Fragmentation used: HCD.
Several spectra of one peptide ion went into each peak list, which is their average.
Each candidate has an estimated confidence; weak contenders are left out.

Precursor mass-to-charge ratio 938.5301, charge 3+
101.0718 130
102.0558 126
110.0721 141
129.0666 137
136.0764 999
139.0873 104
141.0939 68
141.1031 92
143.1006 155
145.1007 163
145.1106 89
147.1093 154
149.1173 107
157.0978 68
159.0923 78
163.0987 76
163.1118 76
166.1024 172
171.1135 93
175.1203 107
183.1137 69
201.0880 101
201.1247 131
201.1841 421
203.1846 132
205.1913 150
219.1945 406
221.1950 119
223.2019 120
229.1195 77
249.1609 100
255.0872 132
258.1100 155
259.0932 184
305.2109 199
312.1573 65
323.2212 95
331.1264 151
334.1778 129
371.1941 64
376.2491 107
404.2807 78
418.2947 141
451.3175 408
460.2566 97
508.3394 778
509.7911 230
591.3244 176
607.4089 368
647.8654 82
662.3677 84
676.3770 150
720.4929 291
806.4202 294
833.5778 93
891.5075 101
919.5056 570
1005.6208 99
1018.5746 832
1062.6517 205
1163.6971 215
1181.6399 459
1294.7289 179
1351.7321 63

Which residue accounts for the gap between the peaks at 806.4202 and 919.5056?
Difference 113.0854, in line with leucine or isoleucine (L/I) (residue mass 113.0841).

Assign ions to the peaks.
* 101.0718 = internal GA-CO
* 102.0558 = imm(E)
* 129.0666 = internal GA
* 136.0764 = imm(Y)
* 157.0978 = internal VG
* 171.1135 = internal GI
* 183.1137 = internal VT-H2O
* 201.0880 = internal AE
* 201.1247 = internal VT
* 229.1195 = internal EV
* 258.1100 = internal GAE
* 305.2109 = cleaved tag
* 331.1264 = internal TGGD
* 334.1778 = internal YIG
* 371.1941 = internal IGAE
* 418.2947 = b(1)
* 451.3175 = y(1)
* 508.3394 = y(2)
* 607.4089 = y(3)
* 662.3677 = b(3)
* 720.4929 = y(4)
* 806.4202 = b(5)
* 833.5778 = y(5)
* 891.5075 = a(6)
* 919.5056 = b(6)
* 1005.6208 = y(7)
* 1018.5746 = b(7)
* 1062.6517 = y(8)
* 1163.6971 = y(9)
* 1181.6399 = b(8)
* 1294.7289 = b(9)
* 1351.7321 = b(10)

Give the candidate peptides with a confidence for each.
[iTRAQ8plex]-LDESGIVYIGAEVTGGDILVGK[iTRAQ8plex] (0.99)

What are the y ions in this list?
y1, y2, y3, y4, y5, y7, y8 and y9.

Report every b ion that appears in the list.
b1, b3, b5, b6, b7, b8, b9 and b10.

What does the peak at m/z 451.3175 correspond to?
m/z 451.3175 = y(1); the last residue (K), charge 1+.

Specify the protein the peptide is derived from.
DNA-directed RNA polymerase subunit beta (rpoB, P0A8V2), residues 865 to 886.